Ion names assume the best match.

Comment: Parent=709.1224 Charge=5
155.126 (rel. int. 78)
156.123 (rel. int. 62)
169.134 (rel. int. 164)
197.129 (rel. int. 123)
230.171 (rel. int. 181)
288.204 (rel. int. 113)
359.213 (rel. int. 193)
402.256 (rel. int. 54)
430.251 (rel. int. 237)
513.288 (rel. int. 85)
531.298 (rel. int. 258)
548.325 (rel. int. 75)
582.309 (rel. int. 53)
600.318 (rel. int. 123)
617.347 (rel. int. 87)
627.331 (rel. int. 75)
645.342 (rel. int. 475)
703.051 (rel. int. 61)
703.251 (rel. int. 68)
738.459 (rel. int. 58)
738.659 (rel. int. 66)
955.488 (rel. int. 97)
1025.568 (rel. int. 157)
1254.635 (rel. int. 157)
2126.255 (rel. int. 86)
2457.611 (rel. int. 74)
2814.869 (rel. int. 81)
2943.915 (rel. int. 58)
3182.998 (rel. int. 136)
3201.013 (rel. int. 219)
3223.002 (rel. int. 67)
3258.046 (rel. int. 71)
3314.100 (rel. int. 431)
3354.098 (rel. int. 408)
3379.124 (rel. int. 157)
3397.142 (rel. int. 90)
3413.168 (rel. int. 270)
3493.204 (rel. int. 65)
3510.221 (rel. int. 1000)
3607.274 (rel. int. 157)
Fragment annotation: 230.171 (whole tag) | 288.204 (y2) | 402.256 (b2) | 955.488 (b7) | 1254.635 (b10)
Proposed sequence: (tmt)-TAMSTPHVAEPAENEQDEQDENGAEASADLR - low, 60%; another sequence or form - low, 40%

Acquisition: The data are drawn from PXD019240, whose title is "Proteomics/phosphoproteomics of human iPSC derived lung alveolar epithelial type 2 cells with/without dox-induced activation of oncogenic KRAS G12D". The sample originates from Homo sapiens. Sample details: strain: iPSC line with NKX2-1 GFP and SFTPC tdTomato reporters; material: iPSC-derived alveolar epithelial type 2 cells; genotype: doxycycline-inducible KRAS G12D in AAVS1; extract: whole proteome; tmt mix: doxycycline vs vehicle. The enzyme used for digestion was trypsin. Analysis was carried out on Q Exactive HF-X. Charge deconvolution was applied to those fragments whose charge was readable.